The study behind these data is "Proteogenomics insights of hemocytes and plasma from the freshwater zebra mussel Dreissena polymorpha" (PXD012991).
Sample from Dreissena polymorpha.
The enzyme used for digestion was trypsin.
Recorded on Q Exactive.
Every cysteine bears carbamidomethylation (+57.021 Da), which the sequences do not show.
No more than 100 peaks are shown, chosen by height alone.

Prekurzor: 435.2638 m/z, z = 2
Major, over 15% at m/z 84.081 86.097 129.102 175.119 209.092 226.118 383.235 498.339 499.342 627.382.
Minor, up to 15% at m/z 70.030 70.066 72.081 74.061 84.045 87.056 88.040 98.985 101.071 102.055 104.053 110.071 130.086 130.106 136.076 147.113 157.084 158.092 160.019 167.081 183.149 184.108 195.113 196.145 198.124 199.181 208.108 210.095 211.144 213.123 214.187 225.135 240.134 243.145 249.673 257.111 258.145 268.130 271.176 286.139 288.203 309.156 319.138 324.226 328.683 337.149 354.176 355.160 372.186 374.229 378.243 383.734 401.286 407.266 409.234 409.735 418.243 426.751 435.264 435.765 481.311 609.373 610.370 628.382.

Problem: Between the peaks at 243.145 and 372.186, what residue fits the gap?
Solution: Observed 129.041, residue mass 129.043, matched to glutamate (E).

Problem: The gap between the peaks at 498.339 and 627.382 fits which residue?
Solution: A residue mass of 129.043, that of glutamate (E), matches the observed gap of 129.043.

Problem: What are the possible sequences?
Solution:
* NKEPLIR: high

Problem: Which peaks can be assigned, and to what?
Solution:
P immonium	70.07
E-H2O immonium	84.05
K-NH3 immonium	84.08
L/I immonium	86.10
a1	87.06
E immonium	102.06
y1-NH3	158.09
y1	175.12
internal PL-CO	183.15
internal PL	211.14
b2-H2O	225.14
b2-NH3	226.12
internal KE-H2O	240.13
b2	243.15
y4^2	249.67
internal KE	258.15
y2-NH3	271.18
y2	288.20
internal PLI	324.23
b3-H2O	354.18
b3-NH3	355.16
b3	372.19
y6^2	378.24
y3	401.29
p-NH3^2	426.75
p^2	435.26
p^2 iso1	435.77
y4-NH3	481.31
y4	498.34
y4 iso1	499.34
y5-H2O	609.37
y5	627.38
y5 iso1	628.38

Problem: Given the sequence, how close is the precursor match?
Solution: Theoretical m/z 435.2638; mass error 0.0 ppm.